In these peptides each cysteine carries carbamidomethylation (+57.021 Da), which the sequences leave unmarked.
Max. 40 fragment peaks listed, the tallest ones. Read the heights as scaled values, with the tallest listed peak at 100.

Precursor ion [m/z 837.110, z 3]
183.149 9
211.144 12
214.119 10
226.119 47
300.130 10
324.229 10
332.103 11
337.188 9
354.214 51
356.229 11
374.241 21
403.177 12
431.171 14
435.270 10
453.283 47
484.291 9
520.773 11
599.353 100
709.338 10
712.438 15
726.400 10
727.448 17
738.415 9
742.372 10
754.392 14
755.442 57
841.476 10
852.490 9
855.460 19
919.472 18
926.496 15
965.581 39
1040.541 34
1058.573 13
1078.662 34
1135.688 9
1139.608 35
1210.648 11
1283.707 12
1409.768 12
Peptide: NKIQEELANVAEESIEIPQKVQ
Reliability: secure
Runners-up: nothing close
Modified residues: none | Chemical formula: C108H181N29O39 | Monoisotopic mass: 2508.3071 Da | Share of listed intensity explained: 60% | Backbone bonds with an ion: 12 of 21 | Protein's organism: Caenorhabditis elegans | Order not fixed by the main ion series: N1-I3, E12-I15, P18-Q19, K20-Q22
Ions assigned: 183.149 int(IP-28), 211.144 int(IP), 214.119 int(NV), 226.119 b2-17, 354.214 int(PQK), 356.229 b3, 374.241 y3, 453.283 int(PQKV), 484.291 b4, 520.773 b9^2, 599.353 y5, 712.438 y6, 726.400 y13-18^2, 742.372 b6, 841.476 y7, 855.460 b7, 926.496 b8, 1040.541 b9, 1139.608 b10, 1210.648 b11

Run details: organism=Caenorhabditis elegans. The study asks whether the disordered C-terminal domain of the synaptonemal complex protein SYP-4 carries phosphorylation sites that regulate meiotic crossovers in C. elegans. HA-tagged SYP-4 was immunoprecipitated from meiotic nuclei of synchronised young adults (three biological replicates; two trypsin-digested, one chymotrypsin-digested) and analysed for phosphosites. There are no treatment or genotype comparisons. Sample details: strain: syp-4::ha(ie29); gfp::cosa-1(meIs8); genotype: HA-tagged SYP-4, GFP-tagged COSA-1; material: meiotic nuclei from germline; time: young adult (48 hours after L1); medium: peptone-enriched nematode growth medium with E. coli OP50; treatment: bait: anti-HA antibody (SYP-4::HA); extract: anti-HA immunoprecipitation, in-gel digestion. enzyme=chymotrypsin.